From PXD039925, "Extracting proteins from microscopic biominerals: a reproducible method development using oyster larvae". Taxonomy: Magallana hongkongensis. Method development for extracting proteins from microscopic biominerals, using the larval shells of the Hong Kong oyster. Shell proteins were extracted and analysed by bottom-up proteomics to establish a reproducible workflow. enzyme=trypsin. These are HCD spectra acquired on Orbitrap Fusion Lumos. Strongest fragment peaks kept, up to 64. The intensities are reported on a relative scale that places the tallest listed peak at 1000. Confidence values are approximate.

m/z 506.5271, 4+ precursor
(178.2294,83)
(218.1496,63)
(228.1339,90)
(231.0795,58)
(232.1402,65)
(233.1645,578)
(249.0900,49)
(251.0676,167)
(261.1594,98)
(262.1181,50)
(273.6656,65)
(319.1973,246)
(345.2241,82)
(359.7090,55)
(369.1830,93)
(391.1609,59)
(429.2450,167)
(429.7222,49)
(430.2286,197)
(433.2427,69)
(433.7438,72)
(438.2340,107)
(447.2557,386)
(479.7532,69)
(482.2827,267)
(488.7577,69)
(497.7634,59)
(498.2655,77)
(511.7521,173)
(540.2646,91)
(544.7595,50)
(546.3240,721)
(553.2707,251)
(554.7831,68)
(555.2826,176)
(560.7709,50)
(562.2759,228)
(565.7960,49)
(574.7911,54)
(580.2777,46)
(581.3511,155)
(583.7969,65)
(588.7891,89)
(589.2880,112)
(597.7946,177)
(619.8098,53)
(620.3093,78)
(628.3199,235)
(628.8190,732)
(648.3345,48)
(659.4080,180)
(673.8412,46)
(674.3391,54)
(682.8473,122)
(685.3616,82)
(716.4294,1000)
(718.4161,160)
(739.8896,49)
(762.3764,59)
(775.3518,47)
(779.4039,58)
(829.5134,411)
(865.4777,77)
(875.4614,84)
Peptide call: KKDFENLM[Oxidation]TALGLVQTAK
Conf.: confident
PTMs: oxidation on M8; Error: -1.3 ppm; Matched intensity: 55%; Order taken from the database: K1-E5, A17-K18
Peak annotations: 218.1496 is y_2; 228.1339 is internal NL; 231.0795 is internal M[Oxidation]T-H2O; 249.0900 is internal M[Oxidation]T; 273.6656 is y_5²⁺; 319.1973 is y_3; 391.1609 is internal FEN; 429.2450 is y_4-H2O; 429.7222 is b_7-NH3²⁺; 430.2286 is y_4-NH3; 438.2340 is b_7²⁺; 447.2557 is y_4; 511.7521 is b_8²⁺; 546.3240 is y_5; 553.2707 is b_9-H2O²⁺; 562.2759 is b_9²⁺; 588.7891 is b_10-H2O²⁺; 589.2880 is b_10-H2O²⁺+i; 597.7946 is b_10²⁺; 648.3345 is b_5; 659.4080 is y_6; 673.8412 is b_12-H2O²⁺; 674.3391 is b_12-NH3²⁺; 682.8473 is b_12²⁺; 716.4294 is y_7; 762.3764 is b_6; 829.5134 is y_8; 875.4614 is b_7